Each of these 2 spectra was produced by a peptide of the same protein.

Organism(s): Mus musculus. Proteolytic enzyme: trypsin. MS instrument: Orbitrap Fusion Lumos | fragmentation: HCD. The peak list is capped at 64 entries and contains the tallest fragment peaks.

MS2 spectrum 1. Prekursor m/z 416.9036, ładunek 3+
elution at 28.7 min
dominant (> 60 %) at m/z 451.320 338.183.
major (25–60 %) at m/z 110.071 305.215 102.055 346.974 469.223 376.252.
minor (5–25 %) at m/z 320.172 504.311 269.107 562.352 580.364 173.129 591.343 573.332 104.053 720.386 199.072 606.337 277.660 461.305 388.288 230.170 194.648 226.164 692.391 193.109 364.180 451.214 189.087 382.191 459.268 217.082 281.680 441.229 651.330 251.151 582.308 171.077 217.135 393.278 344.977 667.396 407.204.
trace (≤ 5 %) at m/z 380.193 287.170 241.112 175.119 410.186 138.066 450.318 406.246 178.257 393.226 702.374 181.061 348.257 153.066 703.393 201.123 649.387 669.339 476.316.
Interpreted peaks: 102.055 -> immonium E | 104.053 -> immonium M | 110.071 -> immonium H | 173.129 -> a2 | 189.087 -> int. SE-CO | 199.072 -> int. SE-H2O | 201.123 -> b2 | 217.082 -> int. SE | 226.164 -> y1++ | 241.112 -> int. HM-CO | 251.151 -> int. LH | 269.107 -> int. HM | 281.680 -> y2-H2O++ | 305.215 -> whole tag | 320.172 -> b3-H2O | 338.183 -> b3 | 382.191 -> int. LHM | 441.229 -> a4 | 451.214 -> b4-H2O | 451.320 -> y1 | 469.223 -> b4 | 562.352 -> y2-H2O | 580.364 -> y2 | 582.308 -> b5 | 649.387 -> y3-H2O | 651.330 -> b6-H2O | 667.396 -> y3 | 669.339 -> b6
Likeliest peptide: SLHMLSEK(+304.21)
Confidence: high, 99%
Not ruled out: none close

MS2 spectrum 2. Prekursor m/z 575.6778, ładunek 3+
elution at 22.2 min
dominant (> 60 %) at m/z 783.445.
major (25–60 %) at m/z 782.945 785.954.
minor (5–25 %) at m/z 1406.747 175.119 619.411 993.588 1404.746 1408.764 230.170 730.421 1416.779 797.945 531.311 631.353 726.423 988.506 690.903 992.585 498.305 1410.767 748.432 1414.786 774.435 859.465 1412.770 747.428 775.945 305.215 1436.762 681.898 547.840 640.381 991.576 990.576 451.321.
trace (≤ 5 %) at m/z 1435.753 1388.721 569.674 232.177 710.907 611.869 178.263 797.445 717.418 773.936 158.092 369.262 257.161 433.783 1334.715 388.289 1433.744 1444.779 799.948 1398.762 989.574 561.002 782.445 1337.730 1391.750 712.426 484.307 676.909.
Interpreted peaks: 158.092 -> y1-NH3 | 175.119 -> y1 | 257.161 -> y2-NH3 | 305.215 -> whole tag | 369.262 -> b1++ | 433.783 -> b2++ | 498.305 -> b3++ | 547.840 -> b4++ | 569.674 -> precursor-H2O+++ | 611.869 -> b6++ | 631.353 -> y7 | 640.381 -> b7++ | 681.898 -> b8-H2O++ | 690.903 -> b8++ | 717.418 -> b9-H2O++ | 726.423 -> b9++ | 730.421 -> y8 | 859.465 -> y9 | 988.506 -> y10
Likeliest peptide: (+304.21)-K(+304.21)EEVGAGTAVR
Confidence: high, 99%
Not ruled out: none close

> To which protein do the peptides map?
Nebulette (Nebl, B7ZCI2).

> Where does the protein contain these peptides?
KEEVGAGTAVR (596-606), SLHMLSEK (865-872).

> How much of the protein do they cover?
19 of 1014 residues (2%).